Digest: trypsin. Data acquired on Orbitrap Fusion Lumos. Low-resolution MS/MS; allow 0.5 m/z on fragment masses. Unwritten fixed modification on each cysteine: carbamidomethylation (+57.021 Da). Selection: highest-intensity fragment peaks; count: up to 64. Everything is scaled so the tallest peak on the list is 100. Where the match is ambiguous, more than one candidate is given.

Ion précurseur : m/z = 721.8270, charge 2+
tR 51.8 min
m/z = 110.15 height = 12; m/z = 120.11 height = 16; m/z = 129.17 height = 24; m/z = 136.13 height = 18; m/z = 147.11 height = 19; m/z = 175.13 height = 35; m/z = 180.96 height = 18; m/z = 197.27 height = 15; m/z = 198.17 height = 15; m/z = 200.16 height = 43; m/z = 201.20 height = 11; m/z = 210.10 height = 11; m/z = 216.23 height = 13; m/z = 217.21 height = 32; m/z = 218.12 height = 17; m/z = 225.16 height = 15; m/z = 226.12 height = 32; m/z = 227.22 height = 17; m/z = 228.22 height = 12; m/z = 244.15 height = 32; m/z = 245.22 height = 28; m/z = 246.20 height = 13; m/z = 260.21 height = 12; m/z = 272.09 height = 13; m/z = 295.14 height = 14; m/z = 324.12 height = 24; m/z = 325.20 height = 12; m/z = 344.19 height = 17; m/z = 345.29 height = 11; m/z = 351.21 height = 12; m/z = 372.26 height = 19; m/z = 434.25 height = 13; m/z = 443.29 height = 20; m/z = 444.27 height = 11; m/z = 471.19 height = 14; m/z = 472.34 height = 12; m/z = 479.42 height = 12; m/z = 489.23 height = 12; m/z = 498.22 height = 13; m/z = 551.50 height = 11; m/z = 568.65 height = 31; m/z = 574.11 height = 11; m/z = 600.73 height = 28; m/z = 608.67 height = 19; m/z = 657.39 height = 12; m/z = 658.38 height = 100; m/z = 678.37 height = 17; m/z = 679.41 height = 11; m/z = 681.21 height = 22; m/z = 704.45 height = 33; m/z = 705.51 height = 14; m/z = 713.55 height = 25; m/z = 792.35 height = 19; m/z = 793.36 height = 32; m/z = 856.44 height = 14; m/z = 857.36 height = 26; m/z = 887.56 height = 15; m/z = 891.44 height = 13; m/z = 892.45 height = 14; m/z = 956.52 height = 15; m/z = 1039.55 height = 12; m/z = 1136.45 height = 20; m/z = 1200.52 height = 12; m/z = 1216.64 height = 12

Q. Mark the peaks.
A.
120.11 → imm(F)
129.17 → y1-H2O
147.11 → y1
200.16 → y2-H2O
216.23 → a2
226.12 → b2-H2O
244.15 → b2
324.12 → b3-NH3
471.19 → b4-NH3
658.38 → b6
856.44 → y7

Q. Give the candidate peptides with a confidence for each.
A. QDPFVAM(ox)M(ox)LCAK
Probability correct: 0.99
Not ruled out: none found

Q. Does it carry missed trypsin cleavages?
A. No missed sites.

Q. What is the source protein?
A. Uncharacterized protein (SPN3US_0249, G5DEZ2), residues 7 to 18.